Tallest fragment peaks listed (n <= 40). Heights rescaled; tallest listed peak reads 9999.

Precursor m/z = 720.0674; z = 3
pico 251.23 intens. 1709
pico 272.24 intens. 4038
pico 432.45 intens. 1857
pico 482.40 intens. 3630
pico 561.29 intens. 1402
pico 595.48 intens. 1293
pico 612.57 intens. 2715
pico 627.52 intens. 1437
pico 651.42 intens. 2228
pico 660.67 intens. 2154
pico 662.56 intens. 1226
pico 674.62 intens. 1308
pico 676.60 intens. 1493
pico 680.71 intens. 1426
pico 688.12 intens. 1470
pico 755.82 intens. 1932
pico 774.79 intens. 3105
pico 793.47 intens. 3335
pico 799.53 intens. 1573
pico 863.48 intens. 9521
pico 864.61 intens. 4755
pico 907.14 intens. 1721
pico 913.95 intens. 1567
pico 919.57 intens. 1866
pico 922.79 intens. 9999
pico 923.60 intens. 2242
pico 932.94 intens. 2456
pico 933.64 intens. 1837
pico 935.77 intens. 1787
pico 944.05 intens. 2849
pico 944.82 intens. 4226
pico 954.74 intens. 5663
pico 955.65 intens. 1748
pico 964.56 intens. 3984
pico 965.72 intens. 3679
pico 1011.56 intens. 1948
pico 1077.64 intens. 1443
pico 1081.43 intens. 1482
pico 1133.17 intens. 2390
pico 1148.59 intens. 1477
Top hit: HLGVK[+43.0058]VFSVAITPDHLEPR, outside chance, 30% or [+43.0058]-HLGVKVFSVAITPDHLEPR, outside chance, 10%
The site of the modification is ambiguous.
Precursor neutral mass: 2157.180 Da
Matched peaks for the leading candidate: 272.24 (y(2)), 651.42 (y(5)), 863.48 (y(7)), 432.45 (y(7) 2+), 964.56 (y(8)), 1077.64 (y(9)), 1148.59 (y(10)), 954.74 (y(17) 2+), 1011.56 (y(18) 2+), 674.62 (y(18) 3+), 251.23 (b(2)), 944.05 (b(17) 2+), 561.29 (b(5)-NH3), 688.12 (b(13)-H2O 2+), 864.61 (y(7) isotope)

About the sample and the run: The sample comes from Homo sapiens. Sample conditions: material: testis decellularized extracellular matrix; clinical group: idiopathic non-obstructive azoospermia; extract: urea/thiourea/CHAPS/Zwittergent solubilized ECM proteins, tryptic FASP digest. The protein sample was treated with trypsin for digestion. The mass spectrometer was LTQ Orbitrap. Fragment masses are of low resolution, good to about 0.5 m/z.